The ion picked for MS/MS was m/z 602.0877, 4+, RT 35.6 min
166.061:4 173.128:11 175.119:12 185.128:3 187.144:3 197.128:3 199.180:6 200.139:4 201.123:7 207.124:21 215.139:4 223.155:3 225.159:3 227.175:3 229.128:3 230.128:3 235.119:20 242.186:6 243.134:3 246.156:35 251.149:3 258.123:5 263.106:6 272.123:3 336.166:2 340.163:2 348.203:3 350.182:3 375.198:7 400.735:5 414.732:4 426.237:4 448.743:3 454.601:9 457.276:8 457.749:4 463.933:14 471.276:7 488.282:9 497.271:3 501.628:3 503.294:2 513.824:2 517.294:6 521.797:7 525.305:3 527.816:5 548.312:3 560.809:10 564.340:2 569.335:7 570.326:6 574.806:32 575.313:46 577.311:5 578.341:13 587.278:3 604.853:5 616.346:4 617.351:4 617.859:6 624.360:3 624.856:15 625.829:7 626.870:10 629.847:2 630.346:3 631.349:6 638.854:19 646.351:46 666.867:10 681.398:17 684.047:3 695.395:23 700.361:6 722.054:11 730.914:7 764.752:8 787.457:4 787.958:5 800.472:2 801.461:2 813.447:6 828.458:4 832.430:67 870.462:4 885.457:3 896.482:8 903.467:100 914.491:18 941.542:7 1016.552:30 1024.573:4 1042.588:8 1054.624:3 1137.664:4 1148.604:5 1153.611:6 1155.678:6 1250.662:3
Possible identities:
1. IKDSDRLIITPHIAWASLEAR 0.99
Mods: none; Calculated mass: 2404.3227 Da; Precursor mass error: -0.4 ppm; Matched intensity: 69%; Bond coverage: 16 of 20; From protein: 2-hydroxyacid dehydrogenase (RIL182_03863, A0AAQ2UFW5); Residues: 274-294; Taxon: Roseburia intestinalis; Measured neutral mass: 2404.322 Da; Order not fixed by the main ion series: D3-L7
Annotation: y1 +R = 175.12; y2 +A = 246.16; y3 +E = 375.20; y4 +L = 488.28; y5 +S = 575.31; y6 +A = 646.35; y7 +W = 832.43; y8 +A = 903.47; y9 +I = 1016.55; y10 +H = 1153.61; y10^2 = 577.31; y11 +P = 1250.66; y11^2 = 625.83; y19^3 = 722.05; y20^3 +K = 764.75; b2 +IK = 242.19; b7 = 828.46; b7^2 = 414.73; b8 +I = 941.54; b8^2 = 471.28; b9 +I = 1054.62; b9^2 = 527.82; b10 +T = 1155.68; b10^2 = 578.34; b11^2 +P = 626.87; b12^2 +H = 695.40; b12^3 = 463.93; b13^3 +I = 501.63; b14^2 +A = 787.46; b14^3 = 525.31; y2-NH3 = 229.13; y8-H2O = 885.46; b2-NH3 = 225.16; b4-H2O = 426.24; b10-H2O = 1137.66; b10-H2O^2 = 569.34; b11-H2O^2 = 617.86; internal SL-CO = 173.13; internal IA = 185.13; internal IT-CO = 187.14; internal IT-H2O = 197.13; internal LI-CO = 199.18; internal SL = 201.12; internal PH-CO = 207.12; internal IT = 215.14; internal HI-CO = 223.16; internal LI = 227.18; internal AW-CO = 230.13; internal PH = 235.12; internal LE = 243.13; internal HI = 251.15; internal AW = 258.12; internal TPH = 336.17; internal PHI = 348.20; b14^2 iso1 = 787.96

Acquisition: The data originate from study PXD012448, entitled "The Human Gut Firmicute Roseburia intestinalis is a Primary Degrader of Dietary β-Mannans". The sample derives from Roseburia intestinalis L1-82. Recorded for this sample: strain: L1-82; genome: PRJNA30005; medium: YCFA with 0.5% glucose; time: mid-exponential phase. Digestion protease: trypsin. Acquired on Q Exactive with HCD.